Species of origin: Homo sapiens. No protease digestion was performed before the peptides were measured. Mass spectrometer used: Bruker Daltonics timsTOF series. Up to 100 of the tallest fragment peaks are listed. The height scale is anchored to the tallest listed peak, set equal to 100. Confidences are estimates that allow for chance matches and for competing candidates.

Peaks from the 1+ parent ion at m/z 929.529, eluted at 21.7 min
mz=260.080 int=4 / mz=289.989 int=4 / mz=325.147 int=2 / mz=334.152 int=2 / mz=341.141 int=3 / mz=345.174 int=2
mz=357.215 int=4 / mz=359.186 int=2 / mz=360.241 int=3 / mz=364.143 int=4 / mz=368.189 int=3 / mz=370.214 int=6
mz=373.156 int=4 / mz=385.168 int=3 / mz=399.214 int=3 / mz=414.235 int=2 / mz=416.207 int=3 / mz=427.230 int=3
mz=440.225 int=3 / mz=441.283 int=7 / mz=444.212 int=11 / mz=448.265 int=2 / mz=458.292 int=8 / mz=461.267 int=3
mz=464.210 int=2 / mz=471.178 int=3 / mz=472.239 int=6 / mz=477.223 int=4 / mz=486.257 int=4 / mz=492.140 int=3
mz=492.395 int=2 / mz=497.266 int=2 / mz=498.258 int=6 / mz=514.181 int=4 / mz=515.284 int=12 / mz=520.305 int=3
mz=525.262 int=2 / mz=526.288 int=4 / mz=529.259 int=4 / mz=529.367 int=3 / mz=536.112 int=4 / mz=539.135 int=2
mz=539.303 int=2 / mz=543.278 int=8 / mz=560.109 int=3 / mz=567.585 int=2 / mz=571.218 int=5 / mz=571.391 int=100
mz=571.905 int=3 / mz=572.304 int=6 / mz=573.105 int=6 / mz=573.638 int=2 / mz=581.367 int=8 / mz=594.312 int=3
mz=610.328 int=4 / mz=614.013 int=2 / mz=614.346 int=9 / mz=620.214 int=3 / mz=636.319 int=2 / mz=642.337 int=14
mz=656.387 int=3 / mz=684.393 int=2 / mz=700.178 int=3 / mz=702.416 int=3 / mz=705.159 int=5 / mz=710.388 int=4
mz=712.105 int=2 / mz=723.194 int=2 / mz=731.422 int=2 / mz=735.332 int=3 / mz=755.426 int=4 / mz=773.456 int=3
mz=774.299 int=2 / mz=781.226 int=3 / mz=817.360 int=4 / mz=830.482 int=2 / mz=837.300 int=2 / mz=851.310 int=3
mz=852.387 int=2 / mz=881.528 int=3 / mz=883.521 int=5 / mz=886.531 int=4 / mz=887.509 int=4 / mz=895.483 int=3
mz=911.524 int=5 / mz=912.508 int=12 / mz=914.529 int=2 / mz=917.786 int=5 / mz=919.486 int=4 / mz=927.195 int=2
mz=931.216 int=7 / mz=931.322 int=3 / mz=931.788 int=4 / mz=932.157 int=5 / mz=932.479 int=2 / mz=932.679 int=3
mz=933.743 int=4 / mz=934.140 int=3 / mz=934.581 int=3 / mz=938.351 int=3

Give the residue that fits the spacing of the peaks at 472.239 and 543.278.
Difference 71.039, in line with alanine (A) (residue mass 71.037).

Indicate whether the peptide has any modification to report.
The answer is no.

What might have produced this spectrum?
VGSDIAVLR
Confidence: very high

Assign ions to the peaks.
571.391: y5+
642.337: b7+
912.508: parent-NH3+
515.284: a6+
614.346: a7+
543.278: b6+
458.292: y4+
441.283: y4-NH3+
472.239: b5+
911.524: parent-H2O+
755.426: b8+
341.141: b4-H2O+
773.456: y7+
830.482: y8+
525.262: b6-H2O+